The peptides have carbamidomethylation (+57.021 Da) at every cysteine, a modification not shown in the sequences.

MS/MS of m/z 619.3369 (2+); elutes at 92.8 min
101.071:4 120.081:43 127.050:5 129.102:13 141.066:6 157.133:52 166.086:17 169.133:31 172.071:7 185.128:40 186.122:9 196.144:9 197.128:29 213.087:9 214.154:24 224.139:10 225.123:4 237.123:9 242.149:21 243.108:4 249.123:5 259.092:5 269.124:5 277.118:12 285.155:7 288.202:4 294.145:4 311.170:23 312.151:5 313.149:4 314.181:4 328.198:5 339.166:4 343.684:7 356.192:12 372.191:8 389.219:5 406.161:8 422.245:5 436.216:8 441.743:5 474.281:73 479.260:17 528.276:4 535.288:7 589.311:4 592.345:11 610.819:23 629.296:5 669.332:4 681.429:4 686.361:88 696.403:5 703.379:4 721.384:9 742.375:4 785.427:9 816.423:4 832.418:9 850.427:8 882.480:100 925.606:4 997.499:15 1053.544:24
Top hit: ALGNPVPDIRW (confidence 99%)
PTMs: none
Calculated mass: 1236.6615 Da
Precursor mass error: -1.8 ppm
Cleavages seen: 7 of 10
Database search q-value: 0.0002
Protein: Contactin-1 (CNTN1, Q12860)
Species: Homo sapiens
Precursor neutral mass: 1236.659 Da
Fragment ions: {"y3": 474.28, "y4": 589.31, "y5": 686.36, "y5^2": 343.68, "y6": 785.43, "y7": 882.48, "y7^2": 441.74, "y9": 1053.54, "b2": 185.13, "b3": 242.15, "b4": 356.19, "y5-NH3": 669.33, "b3-H2O": 224.14, "b4-NH3": 339.17, "b5-NH3": 436.22, "b6-NH3": 535.29, "a2": 157.13, "a3": 214.15, "a4": 328.20, "precursor-NH3^2": 610.82, "int. PV-CO": 169.13, "int. GN": 172.07, "int. PV": 197.13, "int. PD": 213.09, "int. GNP": 269.12, "int. LGN": 285.16, "int. NPV": 311.17}
Probably co-isolated: QLFEELGKGAF (2+), giving y1 166.09, y2 237.12, y3 294.15, b3 389.22, y5 479.26, y6 592.35, y7 721.38, y8 850.43, y9 997.50

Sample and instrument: This sample is of Homo sapiens origin. Sample conditions: material: prefrontal cortex, sarkosyl-insoluble filament extract; clinical group: FTLD-TDP type C; extract: sarkosyl-insoluble, chymotrypsin digest; fraction: 1. The peptides result from digestion with chymotrypsin. Instrument used: Q Exactive Plus. Fragmentation used: HCD.